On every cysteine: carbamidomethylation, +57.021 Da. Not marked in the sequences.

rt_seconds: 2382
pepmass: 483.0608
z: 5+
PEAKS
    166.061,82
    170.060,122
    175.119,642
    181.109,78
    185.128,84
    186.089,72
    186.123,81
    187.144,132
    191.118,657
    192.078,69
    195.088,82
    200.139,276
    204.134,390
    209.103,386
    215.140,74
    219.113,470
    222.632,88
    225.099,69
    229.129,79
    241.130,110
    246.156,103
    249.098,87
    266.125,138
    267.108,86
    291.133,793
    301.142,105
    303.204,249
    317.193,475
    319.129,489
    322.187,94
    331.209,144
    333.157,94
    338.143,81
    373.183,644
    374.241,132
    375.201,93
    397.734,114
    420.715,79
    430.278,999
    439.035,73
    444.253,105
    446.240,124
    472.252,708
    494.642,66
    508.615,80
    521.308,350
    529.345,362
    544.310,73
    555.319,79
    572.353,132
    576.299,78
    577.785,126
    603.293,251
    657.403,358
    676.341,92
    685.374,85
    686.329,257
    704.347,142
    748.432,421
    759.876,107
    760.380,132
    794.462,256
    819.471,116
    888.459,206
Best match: TRDVMTLAHELGHGVHQVLAAR
Conf.: 99%
Modifications: none
Calculated monoisotopic mass: 2410.2652 Da
Precursor mass error: +1.0 ppm
Share of listed intensity explained: 57%
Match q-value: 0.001
Measured neutral mass: 2410.268 Da
Matched peaks:
m/z 175.119: y1
m/z 181.109: internal-AH-CO
m/z 185.128: internal-LA
m/z 187.144: internal-TL-CO
m/z 195.088: internal-GH
m/z 209.103: internal-AH
m/z 215.140: internal-TL
m/z 229.129: y2-NH3
m/z 241.130: b2-NH3
m/z 246.156: y2
m/z 249.098: internal-HE-H2O
m/z 266.125: internal-HQ
m/z 267.108: internal-HE
m/z 317.193: y3
m/z 322.187: internal-LAH
m/z 338.143: internal-AHE
m/z 373.183: b3
m/z 397.734: y7 2+
m/z 430.278: y4
m/z 444.253: a4
m/z 472.252: b4
m/z 508.615: y14 3+
m/z 529.345: y5
m/z 544.310: y10 2+
m/z 577.785: b10 2+
m/z 603.293: b5
m/z 657.403: y6
m/z 676.341: a6
m/z 685.374: y13-NH3 2+
m/z 686.329: b6-H2O
m/z 704.347: b6
m/z 759.876: b14 2+
m/z 760.380: b14 2+ iso1
m/z 794.462: y7
m/z 888.459: b8

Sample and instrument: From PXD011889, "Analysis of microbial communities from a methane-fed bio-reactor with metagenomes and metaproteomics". Recorded for this sample: organism: bioreactor microbial community (Methylocystis, Pseudoxanthomonas, Meiothermus); treatment: methane with selenate as electron acceptor. Digestion was done with trypsin. Peptides were fragmented with HCD and the spectra were recorded on Q Exactive Plus.